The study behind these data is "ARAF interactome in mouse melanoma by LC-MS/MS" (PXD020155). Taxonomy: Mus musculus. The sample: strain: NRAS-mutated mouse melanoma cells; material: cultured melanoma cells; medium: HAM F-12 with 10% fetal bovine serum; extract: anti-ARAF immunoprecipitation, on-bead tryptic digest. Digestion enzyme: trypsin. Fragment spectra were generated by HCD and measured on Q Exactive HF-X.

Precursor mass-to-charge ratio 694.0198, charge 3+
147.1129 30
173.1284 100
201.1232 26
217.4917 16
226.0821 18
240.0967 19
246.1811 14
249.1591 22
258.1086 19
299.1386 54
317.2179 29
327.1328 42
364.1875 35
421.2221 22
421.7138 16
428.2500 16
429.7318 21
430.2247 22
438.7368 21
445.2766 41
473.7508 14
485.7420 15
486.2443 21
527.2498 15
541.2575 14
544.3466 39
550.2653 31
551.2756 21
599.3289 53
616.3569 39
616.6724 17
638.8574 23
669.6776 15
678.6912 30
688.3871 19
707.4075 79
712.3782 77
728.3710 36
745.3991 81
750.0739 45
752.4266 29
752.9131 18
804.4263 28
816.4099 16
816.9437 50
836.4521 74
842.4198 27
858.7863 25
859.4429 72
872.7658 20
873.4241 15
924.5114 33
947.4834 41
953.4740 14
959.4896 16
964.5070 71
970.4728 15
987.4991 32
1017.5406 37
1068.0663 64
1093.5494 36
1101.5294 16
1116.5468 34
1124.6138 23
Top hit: QARFLENQEQEYVQAVK (99%)
Molecular formula: C91H142N26O30 | Calculated mass: 2079.0385 Da | Precursor mass error: -0.5 ppm | Explained intensity: 51% | Bond coverage: 12 of 16 | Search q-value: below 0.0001 | From protein: Annexin A1 (Anxa1, P10107) | Residues: 10-26 | Protein's organism: Mus musculus | Precursor neutral mass: 2079.038 Da
Explained peaks: 147.1129 y1 +K, 246.1811 y2 +V, 317.2179 y3 +A, 445.2766 y4 +Q, 544.3466 y5 +V, 707.4075 y6 +Y, 836.4521 y7 +E, 964.5070 y8 +Q, 1093.5494 y9 +E, 616.3569 b5, 745.3991 b6 +E, 859.4429 b7 +N, 430.2247 b7^2+, 987.4991 b8 +Q, 1116.5468 b9 +E, 428.2500 y4-NH3, 947.4834 y8-NH3, 473.7508 y8-H2O^2+, 486.2443 b4-NH3, 599.3289 b5-NH3, 728.3710 b6-NH3, 842.4198 b7-NH3, 421.2221 b7-H2O^2+, 421.7138 b7-NH3^2+, 970.4728 b8-NH3, 485.7420 b8-NH3^2+, 550.2653 b9-NH3^2+, 873.4241 b14-H2O^2+, 240.0967 QE-H2O internal, 258.1086 QE internal